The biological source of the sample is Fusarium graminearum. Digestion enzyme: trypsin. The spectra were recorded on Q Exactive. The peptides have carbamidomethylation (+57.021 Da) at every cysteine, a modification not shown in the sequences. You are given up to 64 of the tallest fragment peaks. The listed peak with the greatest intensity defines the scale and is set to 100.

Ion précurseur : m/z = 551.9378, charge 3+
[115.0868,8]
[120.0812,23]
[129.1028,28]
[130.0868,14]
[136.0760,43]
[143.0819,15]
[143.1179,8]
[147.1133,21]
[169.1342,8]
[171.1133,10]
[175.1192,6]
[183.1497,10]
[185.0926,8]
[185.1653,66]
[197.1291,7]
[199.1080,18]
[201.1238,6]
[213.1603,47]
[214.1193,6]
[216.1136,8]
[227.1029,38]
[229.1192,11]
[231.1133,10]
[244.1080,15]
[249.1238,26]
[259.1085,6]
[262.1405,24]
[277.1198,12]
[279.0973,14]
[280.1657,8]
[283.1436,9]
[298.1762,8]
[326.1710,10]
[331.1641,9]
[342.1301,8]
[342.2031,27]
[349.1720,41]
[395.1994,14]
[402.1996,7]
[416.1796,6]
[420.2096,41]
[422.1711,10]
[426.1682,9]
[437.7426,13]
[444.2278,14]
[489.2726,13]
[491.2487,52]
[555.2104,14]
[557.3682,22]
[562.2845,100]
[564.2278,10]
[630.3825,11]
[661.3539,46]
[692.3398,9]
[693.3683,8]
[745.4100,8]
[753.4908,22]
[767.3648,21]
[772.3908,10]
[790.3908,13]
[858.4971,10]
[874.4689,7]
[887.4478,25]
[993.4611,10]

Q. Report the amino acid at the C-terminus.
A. K, lysine.

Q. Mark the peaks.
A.
115.0868: internal-AA-CO
120.0812: imm F
129.1028: y(1)-H2O+
130.0868: y(1)-NH3+
136.0760: imm Y
143.0819: internal-AA
143.1179: internal-VA-CO
147.1133: y(1)+
171.1133: internal-VA
185.1653: a(2)+
199.1080: internal-PE-CO
201.1238: internal-VE-CO
213.1603: b(2)+
214.1193: internal-AAA
227.1029: internal-PE
229.1192: internal-VE
249.1238: internal-EF-CO
259.1085: internal-EF-H2O
262.1405: y(2)+
277.1198: internal-EF
279.0973: internal-YD
326.1710: internal-PEV
331.1641: y(3)-H2O+
342.1301: internal-DPE
342.2031: b(3)+
349.1720: y(3)+
402.1996: y(4)-H2O+
420.2096: y(4)+
426.1682: internal-FYD
444.2278: y(9)++
489.2726: b(4)+
491.2487: y(5)+
555.2104: internal-EFYD
562.2845: y(6)+
661.3539: y(7)+
767.3648: b(6)+
772.3908: y(8)-H2O+
790.3908: y(8)+
887.4478: y(9)+
993.4611: b(8)+

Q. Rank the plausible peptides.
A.
#1 LVEFYDPEVAAASDK (99%)

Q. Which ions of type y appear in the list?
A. y1, y2, y3, y4, y5, y6, y7, y8 and y9.

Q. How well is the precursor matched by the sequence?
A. Theory gives m/z 551.9384; the error is then -1.1 ppm.

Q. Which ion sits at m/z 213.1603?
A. The peak at m/z 213.1603 belongs to b(2)+, i.e. the first 2 residues (LV), charge 1+.

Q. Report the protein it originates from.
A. Ribosomal protein YmL11, mitochondrial (FUG_LOCUS55406, A0A2H3FNG9, Gibberella zeae), residues 147 to 161.